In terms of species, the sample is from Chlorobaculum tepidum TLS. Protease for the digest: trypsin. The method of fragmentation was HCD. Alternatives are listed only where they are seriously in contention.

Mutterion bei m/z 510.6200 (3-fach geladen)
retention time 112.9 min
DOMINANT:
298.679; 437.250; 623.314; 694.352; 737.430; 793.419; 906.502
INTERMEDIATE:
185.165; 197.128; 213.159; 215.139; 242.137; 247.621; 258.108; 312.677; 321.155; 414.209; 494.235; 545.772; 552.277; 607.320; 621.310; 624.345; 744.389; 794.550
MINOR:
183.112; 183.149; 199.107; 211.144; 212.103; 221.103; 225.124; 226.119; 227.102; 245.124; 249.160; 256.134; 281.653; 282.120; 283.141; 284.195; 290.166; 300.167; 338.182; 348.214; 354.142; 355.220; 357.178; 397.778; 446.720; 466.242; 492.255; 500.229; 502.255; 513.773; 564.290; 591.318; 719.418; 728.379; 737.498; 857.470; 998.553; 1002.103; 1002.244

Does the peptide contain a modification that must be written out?
Modifications to report: none.

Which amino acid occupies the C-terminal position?
Arginine, R.

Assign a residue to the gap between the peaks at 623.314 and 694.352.
The spacing comes out at 71.038. That corresponds to alanine (A), residue mass 71.037.

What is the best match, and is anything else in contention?
1. NGKNPILVAADVYR (99%)

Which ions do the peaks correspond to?
int. PI-CO at 183.149, int. LV-CO at 185.165, int. PI at 211.144, int. NP at 212.103, int. LV at 213.159, b5-NH3(2+) at 247.621, b5(2+) at 256.134, int. AAD at 258.108, b3-NH3 at 283.141, int. LVA at 284.195, b3 at 300.167, b6(2+) at 312.677, y2-NH3 at 321.155, y2 at 338.182, int. VAAD at 357.178, b4 at 414.209, y3 at 437.250, b5-NH3 at 494.235, y4 at 552.277, b6-NH3 at 607.320, y5 at 623.314, b6 at 624.345, y6 at 694.352, b7-H2O at 719.418, b7 at 737.430, y7 at 793.419, y8 at 906.502